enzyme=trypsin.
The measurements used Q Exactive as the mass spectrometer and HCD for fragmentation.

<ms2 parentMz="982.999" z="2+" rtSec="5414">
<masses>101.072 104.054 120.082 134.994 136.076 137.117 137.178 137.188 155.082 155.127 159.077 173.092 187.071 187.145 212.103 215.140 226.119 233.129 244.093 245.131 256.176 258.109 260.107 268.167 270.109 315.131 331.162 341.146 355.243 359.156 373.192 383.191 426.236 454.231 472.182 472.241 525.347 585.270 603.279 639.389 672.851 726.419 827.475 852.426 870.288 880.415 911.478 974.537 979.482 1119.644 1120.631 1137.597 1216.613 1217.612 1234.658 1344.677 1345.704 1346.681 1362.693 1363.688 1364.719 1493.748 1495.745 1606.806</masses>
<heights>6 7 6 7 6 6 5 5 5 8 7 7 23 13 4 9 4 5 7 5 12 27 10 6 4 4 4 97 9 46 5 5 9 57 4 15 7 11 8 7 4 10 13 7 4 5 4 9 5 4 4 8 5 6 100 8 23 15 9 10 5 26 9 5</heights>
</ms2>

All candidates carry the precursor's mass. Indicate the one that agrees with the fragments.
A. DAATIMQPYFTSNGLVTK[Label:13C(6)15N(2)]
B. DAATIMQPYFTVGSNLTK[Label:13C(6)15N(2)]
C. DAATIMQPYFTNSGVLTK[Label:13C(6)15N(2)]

A.

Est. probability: 99%
Assignments:
155.127,y1
256.176,y2
355.243,y3
525.347,y5
639.389,y6
726.419,y7
827.475,y8
974.537,y9
1137.597,y10
1234.658,y11
1362.693,y12
1493.748,y13
187.071,b2
258.109,b3
359.156,b4
472.241,b5
603.279,b6
137.117,y1-H2O
1217.612,y11-NH3
1344.677,y12-H2O
1345.704,y12-NH3
672.851,y12-H2O++
341.146,b4-H2O
454.231,b5-H2O
585.270,b6-H2O
159.077,a2
331.162,a4
155.082,int(AT-H2O)
173.092,int(AT)
187.145,int(TI-CO)
215.140,int(TI)
226.119,int(QP)
245.131,int(IM)
260.107,int(MQ)
373.192,int(IMQ)
101.072,immonium Q
104.054,immonium M
120.082,immonium F
136.076,immonium Y
1363.688,y12 13C